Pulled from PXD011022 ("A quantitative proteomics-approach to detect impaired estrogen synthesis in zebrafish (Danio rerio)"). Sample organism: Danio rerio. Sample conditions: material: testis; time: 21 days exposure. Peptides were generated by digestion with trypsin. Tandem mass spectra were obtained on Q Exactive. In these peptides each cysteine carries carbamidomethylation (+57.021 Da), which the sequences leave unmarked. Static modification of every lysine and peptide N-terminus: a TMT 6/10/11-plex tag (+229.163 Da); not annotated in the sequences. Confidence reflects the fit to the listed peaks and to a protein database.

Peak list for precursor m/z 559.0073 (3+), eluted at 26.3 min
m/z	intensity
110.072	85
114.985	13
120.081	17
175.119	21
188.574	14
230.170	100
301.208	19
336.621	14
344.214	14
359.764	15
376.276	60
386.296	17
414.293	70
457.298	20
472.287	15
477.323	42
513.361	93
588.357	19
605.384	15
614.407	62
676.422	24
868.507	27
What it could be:
1. ALVTNGTLAQTK - very high
Intensity explained: 71% | Cleavages seen: 8 of 11 | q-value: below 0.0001 | Neutral mass: 1674.000 Da
Peak identities: intact tag = 230.170, b3 = 513.361, b2 = 414.293, b4 = 614.407, y1 = 376.276, y2 = 477.323, b7-H2O = 868.507, y4 = 676.422, y3-NH3 = 588.357, b1 = 301.208, a2 = 386.296, y3 = 605.384